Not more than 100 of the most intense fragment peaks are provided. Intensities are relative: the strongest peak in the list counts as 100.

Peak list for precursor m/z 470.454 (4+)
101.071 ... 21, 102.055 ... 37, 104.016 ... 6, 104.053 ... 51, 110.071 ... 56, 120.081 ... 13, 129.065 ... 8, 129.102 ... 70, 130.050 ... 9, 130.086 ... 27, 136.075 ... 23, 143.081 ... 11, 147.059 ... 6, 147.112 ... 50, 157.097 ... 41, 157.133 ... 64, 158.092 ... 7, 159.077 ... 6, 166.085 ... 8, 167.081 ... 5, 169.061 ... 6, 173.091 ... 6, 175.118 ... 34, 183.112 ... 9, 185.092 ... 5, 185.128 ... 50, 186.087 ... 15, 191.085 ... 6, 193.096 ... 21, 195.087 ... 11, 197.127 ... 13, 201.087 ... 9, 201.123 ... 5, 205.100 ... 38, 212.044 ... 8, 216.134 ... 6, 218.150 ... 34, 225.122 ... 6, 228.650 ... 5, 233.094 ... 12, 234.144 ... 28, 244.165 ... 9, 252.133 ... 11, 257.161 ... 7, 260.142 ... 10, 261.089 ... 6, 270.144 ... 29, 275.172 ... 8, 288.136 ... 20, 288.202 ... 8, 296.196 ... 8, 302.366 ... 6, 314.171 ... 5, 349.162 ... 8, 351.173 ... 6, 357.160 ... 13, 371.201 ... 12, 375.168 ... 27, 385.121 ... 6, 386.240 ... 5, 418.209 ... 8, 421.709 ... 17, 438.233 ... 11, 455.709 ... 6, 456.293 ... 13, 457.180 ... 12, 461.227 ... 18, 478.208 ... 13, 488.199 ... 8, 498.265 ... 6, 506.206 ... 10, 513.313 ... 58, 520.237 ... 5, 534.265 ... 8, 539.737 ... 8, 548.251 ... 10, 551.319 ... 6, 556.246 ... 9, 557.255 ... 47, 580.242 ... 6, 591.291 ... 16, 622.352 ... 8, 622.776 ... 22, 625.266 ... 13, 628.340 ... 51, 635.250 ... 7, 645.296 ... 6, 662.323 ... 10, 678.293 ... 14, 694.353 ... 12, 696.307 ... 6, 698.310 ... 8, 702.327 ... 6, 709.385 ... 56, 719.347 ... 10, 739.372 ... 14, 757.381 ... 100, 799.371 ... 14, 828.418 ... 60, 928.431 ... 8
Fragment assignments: {"y1 +K": 147.112, "y2 +S": 234.144, "y3 +H": 371.201, "y4 +Y": 534.265, "y5 +Q": 662.323, "y7 +EH": 928.431, "y9(2+) +GQ": 557.255, "y10(2+) +M": 622.776, "b2 +LC[+71.0371]": 288.136, "b3 +S": 375.168, "b4 +M": 506.206, "b5 +E": 635.250, "y1-18": 129.102, "y1-17": 130.086, "y2-18": 216.134, "y5-17": 645.296, "y7-18(2+)": 455.709, "y8-17(2+)": 520.237, "y9-18(2+)": 548.251, "y11-18(2+)": 678.293, "b3-18": 357.160, "b4-18": 488.199, "a2": 260.142, "a4": 478.208, "immonium Q": 101.071, "immonium E": 102.055, "immonium M": 104.053, "immonium H": 110.071, "immonium Y": 136.075}
Interpretation: LC[+71.0371]SMEMGQEHQYHSK
Estimated confidence: favoured, 70%
Alternative assignments: other (outside chance, 30%)

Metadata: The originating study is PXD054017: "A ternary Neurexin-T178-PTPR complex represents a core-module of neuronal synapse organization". The study covers Mus musculus and Rattus norvegicus. Conditions of this sample: material: brain membrane fraction; treatment: none (input membranes); method: Q Exactive HF-X, HCD top25. Enzyme used for proteolysis: trypsin. How were the ions fragmented? By HCD.